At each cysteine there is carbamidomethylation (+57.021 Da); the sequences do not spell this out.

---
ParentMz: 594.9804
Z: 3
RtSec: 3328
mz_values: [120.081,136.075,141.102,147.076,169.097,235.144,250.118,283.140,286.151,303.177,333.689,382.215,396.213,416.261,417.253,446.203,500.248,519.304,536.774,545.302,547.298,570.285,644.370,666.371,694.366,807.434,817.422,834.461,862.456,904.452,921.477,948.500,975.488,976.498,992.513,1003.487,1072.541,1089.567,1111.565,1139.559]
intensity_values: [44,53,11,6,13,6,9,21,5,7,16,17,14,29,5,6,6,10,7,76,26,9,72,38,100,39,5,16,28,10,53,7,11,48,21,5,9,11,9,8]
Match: GRYGLFPANYVELRQ (confident)
Mods: none; Monoisotopic mass: 1781.9213 Da; Error: -1.1 ppm; Matched intensity: 92%; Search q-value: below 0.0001; Order not fixed by the main ion series: G1-L5
Explained peaks: 147.076 y1; 303.177 y2; 416.261 y3; 545.302 y4; 644.370 y5; 807.434 y6; 921.477 y7; 992.513 y8; 1089.567 y9; 547.298 b5; 694.366 b6; 396.213 b7^2; 862.456 b8; 976.498 b9; 1139.559 b10; 570.285 b10^2; 286.151 y2-NH3; 904.452 y7-NH3; 975.488 y8-NH3; 1072.541 y9-NH3; 536.774 y9-NH3^2; 519.304 a5; 666.371 a6; 834.461 a8; 948.500 a9; 1111.565 a10; 141.102 int. PA-CO; 169.097 int. PA; 283.140 int. PAN; 446.203 int. PANY; 120.081 imm(F); 136.075 imm(Y)

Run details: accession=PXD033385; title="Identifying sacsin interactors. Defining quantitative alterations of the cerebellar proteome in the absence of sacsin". The study's record names Homo sapiens and Mus musculus. Sample details: strain: C57BL/6; material: cerebellum; genotype: Sacs knockout; extract: whole tissue lysate (8 M urea); method: Orbitrap Exploris 480. Proteolytic enzyme: trypsin. Acquired with HCD fragmentation.